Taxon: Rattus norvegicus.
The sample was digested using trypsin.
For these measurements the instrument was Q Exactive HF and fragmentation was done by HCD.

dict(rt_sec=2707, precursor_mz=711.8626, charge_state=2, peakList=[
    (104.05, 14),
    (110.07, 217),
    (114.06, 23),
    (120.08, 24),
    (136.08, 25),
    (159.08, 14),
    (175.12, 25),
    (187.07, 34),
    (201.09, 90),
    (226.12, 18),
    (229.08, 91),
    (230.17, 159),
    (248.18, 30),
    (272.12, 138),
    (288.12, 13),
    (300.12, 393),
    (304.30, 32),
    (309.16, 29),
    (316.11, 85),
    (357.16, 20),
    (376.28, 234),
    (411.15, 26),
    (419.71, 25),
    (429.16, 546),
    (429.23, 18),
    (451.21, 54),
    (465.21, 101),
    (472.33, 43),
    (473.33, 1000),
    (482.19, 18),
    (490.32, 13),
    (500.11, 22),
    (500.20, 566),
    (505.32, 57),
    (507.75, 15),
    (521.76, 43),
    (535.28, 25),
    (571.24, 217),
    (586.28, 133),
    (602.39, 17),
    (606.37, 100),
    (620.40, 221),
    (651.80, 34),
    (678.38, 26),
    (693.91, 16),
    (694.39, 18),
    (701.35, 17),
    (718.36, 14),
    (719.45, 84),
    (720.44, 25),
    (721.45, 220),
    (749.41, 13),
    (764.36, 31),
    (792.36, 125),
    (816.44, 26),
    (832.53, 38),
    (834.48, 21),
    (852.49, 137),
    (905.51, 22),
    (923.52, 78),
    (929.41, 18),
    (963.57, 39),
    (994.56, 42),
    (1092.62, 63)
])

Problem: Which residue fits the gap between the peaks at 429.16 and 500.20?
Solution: Between the peaks lies a gap of 71.04, matching alanine (A), for which the residue mass is 71.04.

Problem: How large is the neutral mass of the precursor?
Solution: 1421.711 Da, found by subtracting 1.00728 from the m/z and multiplying the difference by 2.

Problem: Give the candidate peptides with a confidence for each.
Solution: [+42.0106]-ADAEAAMTFPK[+229.1629]
Conf.: 0.99

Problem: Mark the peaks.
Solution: y_2 473.33, b_5 500.20, b_4 429.16, b_3 300.12, y_1 376.28, y_3 620.40, y_4 721.45, b_6 571.24, tag ion 230.17, a_3 272.12, y_5 852.49, b_2 229.08, a_2 201.09, int. DAE 316.11, y_6 923.52, y_7 994.56, int. DA 187.07, b_4-H2O 411.15, imm. F 120.08, b_1 114.06, y_6-H2O 905.51, y_5-H2O 834.48, b_5-H2O 482.19, y_3-H2O 602.39, imm. M 104.05, int. DA-CO 159.08

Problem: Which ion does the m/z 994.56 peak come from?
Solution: Identity of m/z 994.56: y_7 - the last 7 residues (AAMTFPK), charge 1+.

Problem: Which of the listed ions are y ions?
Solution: y1, y2, y3, y4, y5, y6 and y7.

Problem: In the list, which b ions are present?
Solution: b1, b2, b3, b4, b5 and b6.